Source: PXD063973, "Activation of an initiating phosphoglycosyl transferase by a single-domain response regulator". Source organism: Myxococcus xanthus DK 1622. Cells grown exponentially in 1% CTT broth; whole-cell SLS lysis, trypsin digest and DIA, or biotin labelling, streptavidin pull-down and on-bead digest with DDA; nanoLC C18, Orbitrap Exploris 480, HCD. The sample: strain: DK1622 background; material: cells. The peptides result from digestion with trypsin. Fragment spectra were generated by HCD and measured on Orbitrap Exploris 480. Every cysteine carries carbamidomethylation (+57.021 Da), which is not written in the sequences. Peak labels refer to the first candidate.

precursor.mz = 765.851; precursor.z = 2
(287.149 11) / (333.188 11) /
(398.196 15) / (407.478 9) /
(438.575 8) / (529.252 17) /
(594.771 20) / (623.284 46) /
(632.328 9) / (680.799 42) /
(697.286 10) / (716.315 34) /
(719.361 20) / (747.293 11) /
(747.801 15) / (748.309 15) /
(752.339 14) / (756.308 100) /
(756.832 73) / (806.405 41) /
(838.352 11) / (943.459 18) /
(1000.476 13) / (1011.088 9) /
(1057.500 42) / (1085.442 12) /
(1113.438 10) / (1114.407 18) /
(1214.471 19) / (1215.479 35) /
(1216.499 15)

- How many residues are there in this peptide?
  16 residues long.

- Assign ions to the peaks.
  y3 at 333.188, y11++ at 529.252, y12++ at 594.771, y13++ at 623.284, y6 at 632.328, y14++ at 680.799, y15++ at 716.315, y7 at 719.361, y8 at 806.405, y9 at 943.459, y10 at 1000.476, y11 at 1057.500, b12 at 1085.442

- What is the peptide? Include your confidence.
  VADGMGGHSSGEIASR (confidence 0.99)

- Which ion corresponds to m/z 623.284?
  m/z 623.284 is due to y13++, that is, the last 13 residues (GMGGHSSGEIASR), charge 2+.

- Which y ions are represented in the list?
  y3, y6, y7, y8, y9, y10, y11, y12, y13, y14 and y15.

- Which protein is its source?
  Protein phosphatase 1 (pph1, Q1DAQ0), residues 33 to 48.

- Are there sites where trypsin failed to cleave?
  No missed sites.